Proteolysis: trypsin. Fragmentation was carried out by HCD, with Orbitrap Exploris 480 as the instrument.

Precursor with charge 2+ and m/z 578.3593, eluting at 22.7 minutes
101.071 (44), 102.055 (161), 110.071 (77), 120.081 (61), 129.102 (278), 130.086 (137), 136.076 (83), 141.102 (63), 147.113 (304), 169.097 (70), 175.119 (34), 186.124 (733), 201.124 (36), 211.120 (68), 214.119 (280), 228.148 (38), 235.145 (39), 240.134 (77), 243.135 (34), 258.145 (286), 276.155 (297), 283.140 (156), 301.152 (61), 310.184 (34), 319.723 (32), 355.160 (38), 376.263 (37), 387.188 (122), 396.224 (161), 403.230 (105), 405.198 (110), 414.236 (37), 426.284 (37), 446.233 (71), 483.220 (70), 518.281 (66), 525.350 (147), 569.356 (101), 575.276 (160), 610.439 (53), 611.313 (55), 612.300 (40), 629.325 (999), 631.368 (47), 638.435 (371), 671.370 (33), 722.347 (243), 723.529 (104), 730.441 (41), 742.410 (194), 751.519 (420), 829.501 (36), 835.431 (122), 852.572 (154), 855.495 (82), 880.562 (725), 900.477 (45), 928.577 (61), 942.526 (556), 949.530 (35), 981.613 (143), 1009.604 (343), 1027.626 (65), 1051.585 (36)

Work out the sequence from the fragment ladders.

At charge 2+, a precursor m/z of 578.3593 gives a neutral mass of 1154.704 Da.

y fragments, read from the C-terminus, starting with one water and one proton (19.018):
y1 147.113: +128.095 = K
y2 276.155: +129.042 = E
y3 405.198: +129.043 = E
y4 518.281: +113.083 = L/I
y5 631.368: +113.087 = L/I
y6 730.441: +99.073 = V
y7 829.501: +99.060 = V
y8 928.577: +99.076 = V
Spacing between the final y ion and MH+: 227.13 = maybe A + R, or L/I + N, or Q + V; order not shown

Series: b; read from: N-terminus; start: a proton (1.007):
b2 228.148: +227.141 = maybe A + R, or L/I + N, or Q + V; order not shown
b4 426.284: +198.136 = maybe V + V
b5 525.350: +99.066 = V
b6 638.435: +113.085 = L/I
b7 751.519: +113.084 = L/I
b8 880.562: +129.043 = E
b9 1009.604: +129.042 = E
Gap between the last b ion and the whole peptide (MH+, less water): 128.10 = K

These singly charged ions give only part of the sequence: <gap 227.141>VVVLLEEK. Any L could be I.

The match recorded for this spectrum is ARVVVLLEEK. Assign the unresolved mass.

The gap of 227.141 is AR, calculated 227.138.
The peptide's calculated mass is 1154.702 Da.

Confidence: 0.99
Ions assigned: imm. E = 102.055, y1-H2O = 129.102, y1-NH3 = 130.086, y1 = 147.113, b2-NH3 = 211.120, b2 = 228.148, y2-H2O = 258.145, y2 = 276.155, b3-NH3 = 310.184, b6 2+ = 319.723, b7 2+ = 376.263, y3-H2O = 387.188, y3 = 405.198, b4 = 426.284, y4 = 518.281, b5 = 525.350, p-H2O 2+ = 569.356, a6 = 610.439, y5 = 631.368, b6 = 638.435, a7 = 723.529, y6 = 730.441, b7 = 751.519, y7 = 829.501, a8 = 852.572, b8 = 880.562, y8 = 928.577, a9 = 981.613, b9 = 1009.604
Probably mixed in: NVSLIPEGAQK (2+), giving b2 = 214.119, b3 = 301.152, y4 = 403.230, b4 = 414.236, y6 = 629.325, y7 = 742.410, y8 = 855.495, y9 = 942.526